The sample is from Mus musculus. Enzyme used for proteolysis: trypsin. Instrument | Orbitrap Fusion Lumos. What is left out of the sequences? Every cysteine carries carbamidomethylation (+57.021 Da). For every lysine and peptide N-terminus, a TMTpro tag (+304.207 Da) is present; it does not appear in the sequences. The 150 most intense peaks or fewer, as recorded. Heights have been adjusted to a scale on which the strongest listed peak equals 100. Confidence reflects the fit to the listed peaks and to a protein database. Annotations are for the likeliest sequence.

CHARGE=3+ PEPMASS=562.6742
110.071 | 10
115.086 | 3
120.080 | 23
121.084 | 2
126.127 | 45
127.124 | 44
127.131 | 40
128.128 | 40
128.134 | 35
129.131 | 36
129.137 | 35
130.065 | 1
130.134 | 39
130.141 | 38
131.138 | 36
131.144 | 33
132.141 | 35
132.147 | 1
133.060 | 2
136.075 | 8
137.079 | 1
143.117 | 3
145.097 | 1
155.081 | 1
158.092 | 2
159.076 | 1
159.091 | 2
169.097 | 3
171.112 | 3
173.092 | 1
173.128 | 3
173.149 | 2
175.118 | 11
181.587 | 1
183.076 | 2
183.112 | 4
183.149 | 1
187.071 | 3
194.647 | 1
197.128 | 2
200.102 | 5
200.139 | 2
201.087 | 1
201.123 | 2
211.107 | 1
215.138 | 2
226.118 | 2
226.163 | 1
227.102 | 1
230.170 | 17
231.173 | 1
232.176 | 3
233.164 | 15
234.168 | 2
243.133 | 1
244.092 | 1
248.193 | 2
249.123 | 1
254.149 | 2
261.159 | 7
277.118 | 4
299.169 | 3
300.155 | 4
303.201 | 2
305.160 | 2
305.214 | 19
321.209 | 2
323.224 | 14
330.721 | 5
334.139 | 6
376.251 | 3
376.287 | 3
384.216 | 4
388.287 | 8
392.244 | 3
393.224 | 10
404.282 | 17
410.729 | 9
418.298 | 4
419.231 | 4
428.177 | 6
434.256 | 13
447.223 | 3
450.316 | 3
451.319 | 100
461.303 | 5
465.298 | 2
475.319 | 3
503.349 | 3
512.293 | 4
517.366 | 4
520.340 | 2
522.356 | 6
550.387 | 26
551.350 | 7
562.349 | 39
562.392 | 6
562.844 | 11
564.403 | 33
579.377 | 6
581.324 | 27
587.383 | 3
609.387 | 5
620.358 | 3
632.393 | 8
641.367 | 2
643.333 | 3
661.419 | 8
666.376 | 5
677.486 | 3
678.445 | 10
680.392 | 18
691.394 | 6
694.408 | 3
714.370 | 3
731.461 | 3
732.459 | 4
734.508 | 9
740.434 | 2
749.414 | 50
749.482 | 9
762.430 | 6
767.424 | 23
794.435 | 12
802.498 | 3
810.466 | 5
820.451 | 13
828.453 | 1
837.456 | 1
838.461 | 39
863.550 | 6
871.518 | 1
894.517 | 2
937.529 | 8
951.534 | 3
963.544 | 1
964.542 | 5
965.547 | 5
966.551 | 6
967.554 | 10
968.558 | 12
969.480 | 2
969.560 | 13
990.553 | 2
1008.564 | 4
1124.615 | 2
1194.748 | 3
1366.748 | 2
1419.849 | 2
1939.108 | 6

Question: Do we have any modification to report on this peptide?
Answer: Negative.

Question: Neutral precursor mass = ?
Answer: By the relation M = (m/z − 1.00728) × 3, M is 1685.001 Da.

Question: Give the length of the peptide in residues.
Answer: Its length is 10 residues.

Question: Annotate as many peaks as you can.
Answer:
* 451.32 = y1 +K
* 226.16 = y1++
* 550.39 = y2 +V
* 678.45 = y3 +Q
* 749.48 = y4 +A
* 434.26 = b1 +E
* 581.32 = b2 +F
* 680.39 = b3 +V
* 767.42 = b4 +S
* 838.46 = b5 +A
* 937.53 = b6 +V
* 1008.56 = b7 +A
* 661.42 = y3-NH3
* 732.46 = y4-NH3
* 749.41 = b4-H2O
* 820.45 = b5-H2O
* 990.55 = b7-H2O
* 810.47 = a5
* 143.12 = internal-AV-CO
* 159.08 = internal-SA
* 171.11 = internal-AV
* 200.10 = internal-AQ
* 299.17 = internal-VAQ
* 120.08 = imm(F)
* 305.21 = cleaved tag
* 126.13 = reporter
* 127.12 = reporter
* 127.13 = reporter
* 128.13 = reporter
* 128.13 = reporter
* 129.13 = reporter
* 129.14 = reporter
* 130.13 = reporter
* 130.14 = reporter
* 131.14 = reporter
* 131.14 = reporter
* 132.14 = reporter
* 132.15 = reporter
* 121.08 = imm(F) 13C

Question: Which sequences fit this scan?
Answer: EFVSAVAQVK
ID confidence: secure

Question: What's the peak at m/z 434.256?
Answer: m/z 434.256 is labelled b1, which refers to the first residue (E), charge 1+.

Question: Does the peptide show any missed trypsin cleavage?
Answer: No missed cleavages.

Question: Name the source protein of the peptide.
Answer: FRY like transcription coactivator (Fryl, F8VQ05), residues 2910 to 2919.

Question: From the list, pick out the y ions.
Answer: y1, y2, y3 and y4.